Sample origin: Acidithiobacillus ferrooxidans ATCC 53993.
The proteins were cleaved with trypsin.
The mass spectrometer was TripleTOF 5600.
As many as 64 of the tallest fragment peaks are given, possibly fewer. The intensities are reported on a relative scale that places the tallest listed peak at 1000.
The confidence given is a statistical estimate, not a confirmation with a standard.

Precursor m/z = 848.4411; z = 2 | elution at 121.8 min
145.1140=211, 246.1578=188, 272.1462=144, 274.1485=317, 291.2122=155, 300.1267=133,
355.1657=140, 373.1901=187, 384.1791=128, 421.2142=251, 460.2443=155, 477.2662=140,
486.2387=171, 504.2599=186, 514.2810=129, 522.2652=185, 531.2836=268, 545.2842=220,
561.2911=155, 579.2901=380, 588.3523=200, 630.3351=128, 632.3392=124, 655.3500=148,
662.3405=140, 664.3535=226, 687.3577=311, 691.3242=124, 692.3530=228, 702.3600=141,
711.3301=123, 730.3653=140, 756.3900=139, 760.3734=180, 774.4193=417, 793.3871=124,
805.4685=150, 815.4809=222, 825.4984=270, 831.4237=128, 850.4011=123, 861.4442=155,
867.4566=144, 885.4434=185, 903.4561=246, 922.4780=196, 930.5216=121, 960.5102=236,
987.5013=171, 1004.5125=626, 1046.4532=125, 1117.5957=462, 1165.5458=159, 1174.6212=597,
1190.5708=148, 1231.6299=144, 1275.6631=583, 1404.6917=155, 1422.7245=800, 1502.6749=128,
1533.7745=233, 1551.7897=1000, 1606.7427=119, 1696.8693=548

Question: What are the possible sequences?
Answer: (itraq4)-EFTGITEWGLVGSR
Probability correct: 99%

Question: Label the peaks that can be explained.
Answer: 588.3523 -> y6 | 774.4193 -> y7 | 903.4561 -> y8 | 1004.5125 -> y9 | 1117.5957 -> y10 | 1174.6212 -> y11 | 1275.6631 -> y12 | 1422.7245 -> y13 | 274.1485 -> b1 | 421.2142 -> b2 | 522.2652 -> b3 | 579.2901 -> b4 | 922.4780 -> b7 | 1165.5458 -> b9 | 885.4434 -> y8-H2O | 987.5013 -> y9-NH3 | 504.2599 -> b3-H2O | 246.1578 -> a1

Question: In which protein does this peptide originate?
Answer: Isochorismatase family protein (DN052_13235, A0A2W1K183), residues 88 to 101.

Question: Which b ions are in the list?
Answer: b1, b2, b3, b4, b7 and b9.

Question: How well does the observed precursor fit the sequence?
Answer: The m/z calculates to 848.4448, so the error is -4.3 ppm.

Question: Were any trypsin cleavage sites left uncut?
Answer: Zero.